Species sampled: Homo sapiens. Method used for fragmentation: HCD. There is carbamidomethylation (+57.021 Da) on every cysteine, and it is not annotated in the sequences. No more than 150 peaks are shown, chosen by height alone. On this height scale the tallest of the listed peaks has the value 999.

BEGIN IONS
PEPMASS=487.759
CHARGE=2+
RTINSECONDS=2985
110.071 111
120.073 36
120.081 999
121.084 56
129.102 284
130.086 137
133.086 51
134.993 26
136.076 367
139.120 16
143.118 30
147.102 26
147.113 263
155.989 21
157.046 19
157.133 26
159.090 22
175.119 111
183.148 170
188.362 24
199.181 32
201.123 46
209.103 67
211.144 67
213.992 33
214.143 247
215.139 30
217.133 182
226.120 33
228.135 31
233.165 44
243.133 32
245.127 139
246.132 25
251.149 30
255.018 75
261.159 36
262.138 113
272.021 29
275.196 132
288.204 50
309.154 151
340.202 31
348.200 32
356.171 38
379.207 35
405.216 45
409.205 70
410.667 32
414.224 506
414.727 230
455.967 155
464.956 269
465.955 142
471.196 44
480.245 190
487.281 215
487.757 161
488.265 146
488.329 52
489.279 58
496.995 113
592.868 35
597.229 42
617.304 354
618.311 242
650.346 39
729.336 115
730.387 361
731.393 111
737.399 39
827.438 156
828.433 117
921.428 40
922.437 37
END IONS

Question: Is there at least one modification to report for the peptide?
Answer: No modification to report.

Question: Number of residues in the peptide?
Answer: Length: 8 residues.

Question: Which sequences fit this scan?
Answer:
#1 FPIHAFDK, 99%

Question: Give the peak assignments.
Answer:
110.071  imm H
120.081  imm F
121.084  imm F isotope
129.102  y1-H2O
130.086  y1-NH3
147.113  y1
183.148  internal PI-CO
209.103  internal HA
211.144  internal PI
217.133  a2
245.127  b2
246.132  b2 isotope
251.149  internal IH
262.138  y2
309.154  y5(2+)
340.202  b3-H2O
348.200  internal PIH
356.171  internal HAF
405.216  y7-H2O(2+)
409.205  y3
414.224  y7(2+)
414.727  y7(2+) isotope
471.196  internal HAFD
480.245  y4
487.757  p(2+)
617.304  y5
618.311  y5 isotope
730.387  y6
731.393  y6 isotope
827.438  y7

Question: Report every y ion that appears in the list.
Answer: y1, y2, y3, y4, y5, y6 and y7.